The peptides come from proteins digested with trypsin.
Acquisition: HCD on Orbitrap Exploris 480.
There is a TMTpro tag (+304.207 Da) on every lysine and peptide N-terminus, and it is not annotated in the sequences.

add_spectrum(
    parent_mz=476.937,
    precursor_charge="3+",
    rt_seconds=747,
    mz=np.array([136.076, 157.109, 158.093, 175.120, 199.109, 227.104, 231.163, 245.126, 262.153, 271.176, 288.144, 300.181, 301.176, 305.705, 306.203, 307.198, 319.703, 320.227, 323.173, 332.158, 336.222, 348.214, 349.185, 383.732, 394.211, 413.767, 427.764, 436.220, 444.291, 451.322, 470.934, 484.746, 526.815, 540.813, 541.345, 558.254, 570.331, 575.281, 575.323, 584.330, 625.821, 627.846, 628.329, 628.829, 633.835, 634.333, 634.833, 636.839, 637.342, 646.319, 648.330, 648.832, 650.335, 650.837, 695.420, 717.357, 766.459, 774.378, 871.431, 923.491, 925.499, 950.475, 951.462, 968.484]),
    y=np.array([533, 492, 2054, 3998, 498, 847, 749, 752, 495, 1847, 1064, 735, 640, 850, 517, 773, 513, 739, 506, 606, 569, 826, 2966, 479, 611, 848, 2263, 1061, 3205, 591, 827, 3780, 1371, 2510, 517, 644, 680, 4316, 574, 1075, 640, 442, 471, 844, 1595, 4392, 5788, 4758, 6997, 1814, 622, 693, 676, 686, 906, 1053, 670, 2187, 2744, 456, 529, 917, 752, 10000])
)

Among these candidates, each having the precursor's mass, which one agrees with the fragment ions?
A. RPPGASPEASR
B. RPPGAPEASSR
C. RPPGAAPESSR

C: RPPGAAPESSR. Matched fragment ions of the b and y series: 12 for A, 14 for B and 17 for C.

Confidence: 99%
Explained peaks: 157.109 -> y1-18, 158.093 -> y1-17, 175.120 -> y1, 199.109 -> PE-28 internal, 227.104 -> PE internal, 231.163 -> b1(2+), 245.126 -> y2-17, 262.153 -> y2, 271.176 -> b2-17(2+), 288.144 -> y5(2+), 319.703 -> b3-17(2+), 323.173 -> PPGA internal, 332.158 -> y3-17, 348.214 -> b4-17(2+), 349.185 -> y3, 383.732 -> b5-17(2+), 394.211 -> PPGAA internal, 427.764 -> b6(2+), 436.220 -> y9(2+), 470.934 -> p-18(3+), 484.746 -> y10(2+), 540.813 -> b8(2+), 541.345 -> b2-17, 558.254 -> y5-17, 575.281 -> y5, 575.323 -> b9-18(2+), 584.330 -> b9(2+), 627.846 -> b10(2+), 646.319 -> y6, 695.420 -> b4-17, 717.357 -> y7, 766.459 -> b5-17, 774.378 -> y8, 871.431 -> y9, 950.475 -> y10-18, 951.462 -> y10-17, 968.484 -> y10